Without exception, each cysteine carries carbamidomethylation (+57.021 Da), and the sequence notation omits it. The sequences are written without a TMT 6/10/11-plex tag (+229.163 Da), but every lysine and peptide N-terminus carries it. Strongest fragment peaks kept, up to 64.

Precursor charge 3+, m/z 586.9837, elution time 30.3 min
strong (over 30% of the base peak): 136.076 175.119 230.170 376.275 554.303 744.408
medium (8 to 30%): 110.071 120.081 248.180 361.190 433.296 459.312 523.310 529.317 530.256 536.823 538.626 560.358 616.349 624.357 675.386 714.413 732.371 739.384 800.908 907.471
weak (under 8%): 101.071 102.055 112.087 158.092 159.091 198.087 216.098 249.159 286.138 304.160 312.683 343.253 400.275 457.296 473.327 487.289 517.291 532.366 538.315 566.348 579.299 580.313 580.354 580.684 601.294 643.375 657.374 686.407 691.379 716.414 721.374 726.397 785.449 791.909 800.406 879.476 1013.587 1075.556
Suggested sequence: GLESQYIDTM[Oxidation]K 99%
Modifications: oxidation on M10
Formula: C71[13C]8H129N15[15N]2O25S
Theoretical neutral mass: 1757.9275 Da
Error: +1.0 ppm
Cleavages seen: 9 of 10
Precursor neutral mass: 1757.929 Da
Fragment ions: 101.071 imm. Q, 102.055 imm. E, 136.076 imm. Y, 230.170 cleaved tag, 312.683 y3++, 361.190 y4-H2O++, 376.275 y1+, 400.275 b2+, 459.312 y2-CH4SO+, 523.310 y2+, 529.317 b3+, 560.358 y3-CH4SO+, 616.349 b4+, 624.357 y3+, 675.386 y4-CH4SO+, 716.414 a5+, 721.374 y4-H2O+, 726.397 b5-H2O+, 739.384 y4+, 744.408 b5+, 879.476 a6+, 907.471 b6+

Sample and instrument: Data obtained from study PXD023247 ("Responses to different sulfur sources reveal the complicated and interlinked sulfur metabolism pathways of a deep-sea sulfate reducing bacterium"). The origin of the sample is Oceanidesulfovibrio marinus. Conditions of this sample: run type: fraction series; strain: CS1; material: cells. Peptides were produced with trypsin as the protease. Data were collected with HCD fragmentation on Q Exactive Plus.